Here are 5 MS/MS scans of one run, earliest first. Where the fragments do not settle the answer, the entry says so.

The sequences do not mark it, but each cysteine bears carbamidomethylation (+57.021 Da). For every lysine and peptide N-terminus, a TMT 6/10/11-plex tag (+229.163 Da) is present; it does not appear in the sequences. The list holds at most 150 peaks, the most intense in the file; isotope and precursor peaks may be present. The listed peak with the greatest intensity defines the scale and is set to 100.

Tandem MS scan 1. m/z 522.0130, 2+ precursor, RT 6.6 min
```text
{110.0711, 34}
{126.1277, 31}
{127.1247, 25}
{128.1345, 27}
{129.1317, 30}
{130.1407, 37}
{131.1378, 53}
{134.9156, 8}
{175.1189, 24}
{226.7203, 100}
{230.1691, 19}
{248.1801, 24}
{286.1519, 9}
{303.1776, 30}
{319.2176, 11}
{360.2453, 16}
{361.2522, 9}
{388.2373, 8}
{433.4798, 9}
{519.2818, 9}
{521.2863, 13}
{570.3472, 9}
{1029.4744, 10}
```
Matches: unassigned

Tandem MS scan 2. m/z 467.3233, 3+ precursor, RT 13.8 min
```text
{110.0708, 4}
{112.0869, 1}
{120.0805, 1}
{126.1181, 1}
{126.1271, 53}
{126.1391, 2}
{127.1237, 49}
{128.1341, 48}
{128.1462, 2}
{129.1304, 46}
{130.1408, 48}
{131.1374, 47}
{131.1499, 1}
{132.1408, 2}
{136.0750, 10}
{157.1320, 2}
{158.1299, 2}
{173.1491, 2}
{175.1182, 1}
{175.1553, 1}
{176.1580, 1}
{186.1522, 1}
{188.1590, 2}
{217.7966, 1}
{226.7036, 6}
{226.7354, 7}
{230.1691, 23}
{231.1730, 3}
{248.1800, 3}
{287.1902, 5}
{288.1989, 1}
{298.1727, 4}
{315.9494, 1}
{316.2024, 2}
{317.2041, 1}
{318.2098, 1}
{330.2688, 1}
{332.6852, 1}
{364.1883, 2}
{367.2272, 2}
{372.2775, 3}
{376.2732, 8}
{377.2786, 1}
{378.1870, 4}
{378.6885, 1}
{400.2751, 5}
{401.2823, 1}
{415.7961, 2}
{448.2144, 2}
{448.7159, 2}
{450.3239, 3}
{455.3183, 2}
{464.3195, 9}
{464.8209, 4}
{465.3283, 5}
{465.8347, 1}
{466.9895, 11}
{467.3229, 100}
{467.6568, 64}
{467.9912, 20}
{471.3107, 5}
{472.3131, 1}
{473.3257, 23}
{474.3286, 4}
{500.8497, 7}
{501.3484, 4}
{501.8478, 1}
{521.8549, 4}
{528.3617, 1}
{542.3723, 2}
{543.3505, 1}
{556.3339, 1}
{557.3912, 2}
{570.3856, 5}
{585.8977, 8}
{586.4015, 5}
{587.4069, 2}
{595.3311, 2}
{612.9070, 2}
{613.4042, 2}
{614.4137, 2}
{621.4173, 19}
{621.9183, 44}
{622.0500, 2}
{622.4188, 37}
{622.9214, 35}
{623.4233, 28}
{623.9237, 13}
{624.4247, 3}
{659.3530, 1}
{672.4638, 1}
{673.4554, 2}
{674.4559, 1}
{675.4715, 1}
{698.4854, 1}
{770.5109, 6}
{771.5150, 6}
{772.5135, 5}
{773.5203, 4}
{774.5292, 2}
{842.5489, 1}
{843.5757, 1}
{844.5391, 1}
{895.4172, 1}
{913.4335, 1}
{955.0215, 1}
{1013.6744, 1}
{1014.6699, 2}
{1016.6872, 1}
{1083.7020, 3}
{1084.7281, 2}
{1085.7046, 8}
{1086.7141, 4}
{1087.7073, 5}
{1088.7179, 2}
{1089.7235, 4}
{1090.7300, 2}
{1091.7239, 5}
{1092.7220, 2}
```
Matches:
- GIAVKPK - 0.95
Molecular formula: C57[13C]12H121N12[15N]3O14 | Order not fixed by the main ion series: none
Peak identities: precursor+++ at 467.3229, precursor+++ 13C at 467.6568, reporter ion at 126.1271, reporter ion at 127.1237, reporter ion at 130.1408, reporter ion at 128.1341, reporter ion at 131.1374, reporter ion at 129.1304, intact tag at 230.1691, y2+ at 473.3257, precursor+++ 13C2 at 467.9912, b5++ at 464.3195, y1+ at 376.2732, y5++ at 500.8497, b3+ at 471.3107, b4+ at 570.3856, b5++ 13C2 at 465.3283, b2+ at 400.2751, b1+ at 287.1902, b5++ 13C at 464.8209, y2+ 13C at 474.3286, y5++ 13C at 501.3484, a2+ at 372.2775, intact tag 13C at 231.1730, y3++ at 415.7961, reporter ion 13C at 132.1408, y6++ at 557.3912, b5-H2O++ at 455.3183, y1+ 13C at 377.2786, b3+ 13C at 472.3131, reporter ion at 131.1499, int. AVK at 528.3617, b5++ 13C3 at 465.8347, b2+ 13C at 401.2823, b1+ 13C at 288.1989, y5++ 13C2 at 501.8478, reporter ion at 126.1181

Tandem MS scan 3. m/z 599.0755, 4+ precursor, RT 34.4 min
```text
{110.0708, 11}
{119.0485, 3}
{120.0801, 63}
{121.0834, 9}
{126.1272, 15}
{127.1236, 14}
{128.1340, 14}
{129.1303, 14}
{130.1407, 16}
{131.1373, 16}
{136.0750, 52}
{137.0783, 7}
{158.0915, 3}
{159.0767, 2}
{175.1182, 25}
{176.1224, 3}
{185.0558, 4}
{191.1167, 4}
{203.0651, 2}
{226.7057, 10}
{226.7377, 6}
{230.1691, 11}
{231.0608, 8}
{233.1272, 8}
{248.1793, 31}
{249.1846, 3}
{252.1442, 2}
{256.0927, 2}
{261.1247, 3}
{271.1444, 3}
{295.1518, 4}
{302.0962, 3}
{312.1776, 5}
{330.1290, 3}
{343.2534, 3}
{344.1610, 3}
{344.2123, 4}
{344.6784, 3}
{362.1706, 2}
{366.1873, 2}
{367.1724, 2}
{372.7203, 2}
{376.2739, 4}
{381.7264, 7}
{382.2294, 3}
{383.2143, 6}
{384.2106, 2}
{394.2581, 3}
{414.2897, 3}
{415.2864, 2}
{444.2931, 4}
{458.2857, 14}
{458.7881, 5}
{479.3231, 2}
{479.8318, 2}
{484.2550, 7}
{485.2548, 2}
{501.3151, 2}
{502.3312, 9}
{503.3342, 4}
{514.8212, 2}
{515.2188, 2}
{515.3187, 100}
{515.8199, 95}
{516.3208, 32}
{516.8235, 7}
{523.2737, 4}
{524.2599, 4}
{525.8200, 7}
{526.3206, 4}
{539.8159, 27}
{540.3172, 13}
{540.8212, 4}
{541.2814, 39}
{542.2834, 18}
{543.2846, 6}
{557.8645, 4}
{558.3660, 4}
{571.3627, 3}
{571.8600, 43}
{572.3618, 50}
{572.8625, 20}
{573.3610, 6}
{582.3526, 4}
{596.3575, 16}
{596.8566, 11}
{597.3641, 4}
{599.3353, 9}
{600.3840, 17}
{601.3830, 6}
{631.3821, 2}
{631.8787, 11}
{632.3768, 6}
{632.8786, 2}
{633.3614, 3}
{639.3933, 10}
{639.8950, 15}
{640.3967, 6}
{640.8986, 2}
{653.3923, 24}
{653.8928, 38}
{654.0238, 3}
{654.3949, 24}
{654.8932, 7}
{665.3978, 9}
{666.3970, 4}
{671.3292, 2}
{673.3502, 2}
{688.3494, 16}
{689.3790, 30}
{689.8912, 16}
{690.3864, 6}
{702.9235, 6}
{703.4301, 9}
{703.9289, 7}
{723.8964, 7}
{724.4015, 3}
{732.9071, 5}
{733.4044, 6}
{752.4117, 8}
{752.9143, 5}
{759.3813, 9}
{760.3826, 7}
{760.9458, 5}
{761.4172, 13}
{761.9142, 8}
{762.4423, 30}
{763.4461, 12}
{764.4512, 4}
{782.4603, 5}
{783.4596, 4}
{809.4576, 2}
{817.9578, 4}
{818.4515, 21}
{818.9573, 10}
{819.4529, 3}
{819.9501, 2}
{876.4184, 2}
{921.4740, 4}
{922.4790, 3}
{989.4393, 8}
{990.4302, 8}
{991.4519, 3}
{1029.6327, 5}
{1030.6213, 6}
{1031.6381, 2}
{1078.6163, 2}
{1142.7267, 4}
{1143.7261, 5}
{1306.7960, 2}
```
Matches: no confident match

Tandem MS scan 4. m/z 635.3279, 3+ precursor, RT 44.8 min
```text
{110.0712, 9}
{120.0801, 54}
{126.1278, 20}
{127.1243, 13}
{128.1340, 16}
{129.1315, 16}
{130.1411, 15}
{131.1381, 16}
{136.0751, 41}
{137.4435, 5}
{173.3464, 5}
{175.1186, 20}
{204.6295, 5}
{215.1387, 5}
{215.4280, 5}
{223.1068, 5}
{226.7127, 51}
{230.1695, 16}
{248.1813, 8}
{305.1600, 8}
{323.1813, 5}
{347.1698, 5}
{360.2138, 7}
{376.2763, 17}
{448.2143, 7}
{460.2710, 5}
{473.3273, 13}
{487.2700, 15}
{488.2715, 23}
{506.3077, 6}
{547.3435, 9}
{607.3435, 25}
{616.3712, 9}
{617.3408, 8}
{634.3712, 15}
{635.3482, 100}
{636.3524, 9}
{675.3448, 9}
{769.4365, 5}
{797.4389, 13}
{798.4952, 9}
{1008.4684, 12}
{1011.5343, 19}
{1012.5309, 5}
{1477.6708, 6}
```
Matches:
- FGLSYVDFANITGDR - 0.98
Molecular formula: C84[13C]4H131N20[15N]O26 | Order not fixed by the main ion series: F1-L3, S4-Y5, F8-A9, N10-I11, G13-D14
Peak identities: immonium F at 120.0801, immonium Y at 136.0751, y1+ at 175.1186, reporter ion at 126.1278, b7+ at 1011.5343, reporter ion at 129.1315, reporter ion at 128.1340, intact tag at 230.1695, reporter ion at 131.1381, reporter ion at 130.1411, b5+ at 797.4389, reporter ion at 127.1243, y9+ at 1008.4684, b3+ at 547.3435, b4-H2O+ at 616.3712, y6+ at 675.3448, y4+ at 448.2143, a5+ at 769.4365, b7+ 13C at 1012.5309, y3+ at 347.1698, int. IT at 215.1387

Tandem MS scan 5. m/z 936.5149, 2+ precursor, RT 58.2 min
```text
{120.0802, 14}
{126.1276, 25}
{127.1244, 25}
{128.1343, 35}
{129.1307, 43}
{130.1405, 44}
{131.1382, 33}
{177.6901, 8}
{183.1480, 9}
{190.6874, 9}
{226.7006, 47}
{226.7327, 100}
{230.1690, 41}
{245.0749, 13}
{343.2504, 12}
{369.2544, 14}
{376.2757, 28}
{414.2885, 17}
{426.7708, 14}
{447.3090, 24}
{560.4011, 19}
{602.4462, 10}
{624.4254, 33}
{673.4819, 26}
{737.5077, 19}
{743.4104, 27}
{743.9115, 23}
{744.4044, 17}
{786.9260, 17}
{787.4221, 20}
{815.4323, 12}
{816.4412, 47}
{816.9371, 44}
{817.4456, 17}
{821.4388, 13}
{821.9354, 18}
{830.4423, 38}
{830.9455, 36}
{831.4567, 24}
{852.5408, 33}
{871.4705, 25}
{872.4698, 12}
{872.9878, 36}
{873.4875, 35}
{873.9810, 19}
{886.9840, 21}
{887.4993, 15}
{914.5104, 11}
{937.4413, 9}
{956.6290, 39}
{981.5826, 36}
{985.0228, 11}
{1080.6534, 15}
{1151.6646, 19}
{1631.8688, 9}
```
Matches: unidentified

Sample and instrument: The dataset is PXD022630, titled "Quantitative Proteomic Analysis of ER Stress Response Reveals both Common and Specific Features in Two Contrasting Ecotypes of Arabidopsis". Organism(s): Arabidopsis thaliana. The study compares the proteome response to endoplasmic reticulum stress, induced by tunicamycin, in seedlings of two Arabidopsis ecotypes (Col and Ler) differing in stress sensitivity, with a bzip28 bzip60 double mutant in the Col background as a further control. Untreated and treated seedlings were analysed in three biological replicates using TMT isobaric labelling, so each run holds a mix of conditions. Sample details: material: whole seedlings. Cleavage enzyme: trypsin. Data were collected with HCD fragmentation on Q Exactive.